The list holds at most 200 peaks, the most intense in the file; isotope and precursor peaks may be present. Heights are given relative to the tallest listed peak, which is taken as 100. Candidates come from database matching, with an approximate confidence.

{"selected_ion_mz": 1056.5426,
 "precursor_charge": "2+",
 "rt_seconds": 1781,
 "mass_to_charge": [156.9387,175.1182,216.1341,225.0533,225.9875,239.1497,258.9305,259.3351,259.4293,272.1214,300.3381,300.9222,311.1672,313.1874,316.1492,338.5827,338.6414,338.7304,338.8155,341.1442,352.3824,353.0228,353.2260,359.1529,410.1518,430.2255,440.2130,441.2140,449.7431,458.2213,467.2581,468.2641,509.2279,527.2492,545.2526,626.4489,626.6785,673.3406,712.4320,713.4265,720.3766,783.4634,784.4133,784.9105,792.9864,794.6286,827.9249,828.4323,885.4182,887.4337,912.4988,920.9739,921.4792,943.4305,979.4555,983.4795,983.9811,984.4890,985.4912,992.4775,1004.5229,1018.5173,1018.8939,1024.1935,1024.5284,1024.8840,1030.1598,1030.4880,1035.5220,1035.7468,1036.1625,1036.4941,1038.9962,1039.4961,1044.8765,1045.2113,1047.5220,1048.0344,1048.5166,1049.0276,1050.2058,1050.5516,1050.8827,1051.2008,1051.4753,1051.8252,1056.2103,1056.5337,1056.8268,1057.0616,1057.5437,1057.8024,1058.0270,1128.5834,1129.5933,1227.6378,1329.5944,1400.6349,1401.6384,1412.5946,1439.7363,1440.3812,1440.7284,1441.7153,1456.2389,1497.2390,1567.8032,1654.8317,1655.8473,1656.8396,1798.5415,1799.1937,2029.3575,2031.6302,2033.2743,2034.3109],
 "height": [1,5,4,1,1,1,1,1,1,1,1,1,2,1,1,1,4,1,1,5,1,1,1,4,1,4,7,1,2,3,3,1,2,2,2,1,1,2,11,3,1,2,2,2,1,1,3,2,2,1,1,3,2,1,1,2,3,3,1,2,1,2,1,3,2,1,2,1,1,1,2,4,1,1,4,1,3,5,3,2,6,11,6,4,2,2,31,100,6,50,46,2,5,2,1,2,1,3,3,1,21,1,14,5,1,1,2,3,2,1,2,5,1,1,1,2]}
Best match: AAESVSKPDVSEEAPGPSKVK
P(correct): 99%
Modifications: none
Formula: C90H150N24O34
Calculated monoisotopic mass: 2111.0746 Da
Precursor mass error: -1.9 ppm
Bonds covered: 11 of 20
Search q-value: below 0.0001
Protein match: Replication termination factor 2 (RTF2, Q9BY42)
Residues: 204-224
Protein's organism: Homo sapiens
Residues the ladder does not order: A1-E3, P8-D9, S11-E12, P15-V20
Peaks accounted for: y7 = 712.4320, y8 = 783.4634, y9 = 912.4988, y11 = 1128.5834, y12 = 1227.6378, y14 = 1439.7363, y14++ = 720.3766, y15 = 1567.8032, y15++ = 784.4133, y16 = 1654.8317, y16++ = 827.9249, y18++ = 920.9739, b3 = 272.1214, b4 = 359.1529, b5 = 458.2213, b6 = 545.2526, b7 = 673.3406, b9 = 885.4182, b13 = 1329.5944, b14 = 1400.6349, b20++ = 983.4795, y10-NH3 = 1024.5284, b4-H2O = 341.1442, b5-H2O = 440.2130, b6-H2O = 527.2492, a5 = 430.2255, prec-H2O++ = 1047.5220, prec-NH3++ = 1048.0344, prec++ = 1056.5337, internal ESV = 316.1492, internal PGPSK = 467.2581, b5-H2O iso1 = 441.2140, internal PGPSK iso1 = 468.2641, y15++ iso1 = 784.9105, y16++ iso1 = 828.4323, y18++ iso1 = 921.4792, b20++ iso1 = 983.9811, b20++ iso2 = 984.4890, y11 iso1 = 1129.5933, b14 iso1 = 1401.6384, y14 iso1 = 1440.7284, y16 iso1 = 1655.8473, y16 iso2 = 1656.8396

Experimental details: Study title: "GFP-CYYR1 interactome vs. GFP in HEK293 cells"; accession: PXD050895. The biological source of the sample is Homo sapiens. Sample conditions: strain: HEK293; material: cell lysate; extract: GFP-Trap affinity pull-down. Digestion protease: trypsin. Instrument: Q Exactive HF-X, HCD.